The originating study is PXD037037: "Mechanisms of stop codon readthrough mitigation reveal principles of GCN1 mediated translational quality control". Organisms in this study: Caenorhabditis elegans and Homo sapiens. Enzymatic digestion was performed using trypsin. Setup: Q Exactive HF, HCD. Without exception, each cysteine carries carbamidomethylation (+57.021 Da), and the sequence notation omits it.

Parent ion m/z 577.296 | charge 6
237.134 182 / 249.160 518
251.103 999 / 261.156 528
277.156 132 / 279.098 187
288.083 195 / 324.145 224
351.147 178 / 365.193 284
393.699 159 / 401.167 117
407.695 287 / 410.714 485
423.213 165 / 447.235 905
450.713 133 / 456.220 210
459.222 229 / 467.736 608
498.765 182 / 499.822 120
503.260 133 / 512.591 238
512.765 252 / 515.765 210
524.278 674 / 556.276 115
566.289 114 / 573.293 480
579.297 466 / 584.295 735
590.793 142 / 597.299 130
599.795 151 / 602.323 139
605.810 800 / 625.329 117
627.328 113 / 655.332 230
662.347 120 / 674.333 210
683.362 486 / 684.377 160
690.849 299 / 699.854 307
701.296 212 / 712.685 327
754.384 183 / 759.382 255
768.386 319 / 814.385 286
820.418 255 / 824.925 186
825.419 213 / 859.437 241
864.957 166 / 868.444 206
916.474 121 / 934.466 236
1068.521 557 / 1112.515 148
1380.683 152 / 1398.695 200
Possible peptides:
1. DYEHRLPLSSISHLSIDGDLYLNHVHWGGK (firm)
Theoretical neutral mass: 3457.7167 Da | Intensity explained: 86% | Backbone bonds with an ion: 22 of 29 | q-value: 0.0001 | Protein match: 32 kDa beta-galactoside-binding lectin (lec-1, P36573) | Residues: 117-146 | Taxon: Caenorhabditis elegans | Neutral mass: 3457.732 Da | Order not fixed by the main ion series: D1-Y2, E3-R5, I11-S12, I16-D17, G28-K30
Fragment ions:
- 261.16: y_3
- 447.24: y_4
- 584.30: y_5
- 683.36: y_6
- 820.42: y_7
- 410.71: y_7++
- 934.47: y_8
- 467.74: y_8++
- 524.28: y_9++
- 605.81: y_10++
- 662.35: y_11++
- 754.38: y_20+++
- 279.10: b_2
- 701.30: b_5
- 814.39: b_6
- 407.70: b_6++
- 456.22: b_7++
- 512.77: b_8++
- 556.28: b_9++
- 599.80: b_10++
- 1398.70: b_12
- 699.85: b_12++
- 768.39: b_13++
- 512.59: b_13+++
- 824.93: b_14++
- 868.44: b_15++
- 579.30: b_15+++
- 655.33: b_17+++
- 674.33: b_18+++
- 1068.52: b_19++
- 712.69: b_19+++
- 459.22: y_8-NH3++
- 515.77: y_9-NH3++
- 597.30: y_10-NH3++
- 590.79: b_10-H2O++
- 1380.68: b_12-H2O
- 690.85: b_12-H2O++
- 759.38: b_13-H2O++
- 859.44: b_15-H2O++
- 916.47: b_16-NH3++
- 251.10: a_2
- 237.13: int(HV)
- 249.16: int(LY-CO)
- 277.16: int(LY)
- 288.08: int(DGD)
- 324.15: int(HW)
- 365.19: int(LNH)
- 401.17: int(IDGD)
- 423.21: int(EHR)